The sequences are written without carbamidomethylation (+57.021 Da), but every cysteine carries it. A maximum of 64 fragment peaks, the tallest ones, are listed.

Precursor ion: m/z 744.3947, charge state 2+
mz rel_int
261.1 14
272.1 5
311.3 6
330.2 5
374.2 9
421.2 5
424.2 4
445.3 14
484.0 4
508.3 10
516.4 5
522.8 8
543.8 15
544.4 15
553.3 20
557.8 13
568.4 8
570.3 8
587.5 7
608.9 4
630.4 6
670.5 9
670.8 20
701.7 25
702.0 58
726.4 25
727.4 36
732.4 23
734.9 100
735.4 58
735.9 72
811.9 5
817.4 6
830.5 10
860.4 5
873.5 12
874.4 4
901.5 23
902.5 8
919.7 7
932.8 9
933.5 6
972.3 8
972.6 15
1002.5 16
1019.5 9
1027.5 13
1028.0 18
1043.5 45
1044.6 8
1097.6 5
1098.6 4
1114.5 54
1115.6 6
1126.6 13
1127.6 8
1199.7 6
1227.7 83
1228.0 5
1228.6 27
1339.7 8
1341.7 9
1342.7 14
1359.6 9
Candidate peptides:
- GPLRSCVMAAAINK	99%
Precursor error: +0.0 ppm | Explained intensity: 42% | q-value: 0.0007 | From protein: Carboxysome shell protein (BAE27_10680, A0A1E7YL28) | Taxon: Acidithiobacillus caldus | Neutral mass: 1486.775 Da
Identified fragments:
- p-H2O^2, 734.9
- b12, 1227.7
- b11, 1114.5
- b10, 1043.5
- b8, 901.5
- b9, 972.6
- y4, 445.3
- y2, 261.1
- b11^2, 557.8
- a8, 873.5
- b13, 1341.7
- y3, 374.2
- b8 iso1, 902.5
- b10 iso1, 1044.6
- y6-NH3, 570.3
- y6, 587.5
- a12, 1199.7
- y8, 817.4
- b11 iso1, 1115.6
- y5, 516.4
- b11-NH3, 1097.6
- b4, 424.2
- b11-NH3 iso1, 1098.6

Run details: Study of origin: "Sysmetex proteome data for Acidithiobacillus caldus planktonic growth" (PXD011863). The sample was prepared from Acidithiobacillus caldus. Sample conditions: material: planktonic cells. Proteolysis was carried out with trypsin. Data were collected on LTQ Orbitrap Elite. The fragment scans are low resolution (about ±0.5 m/z).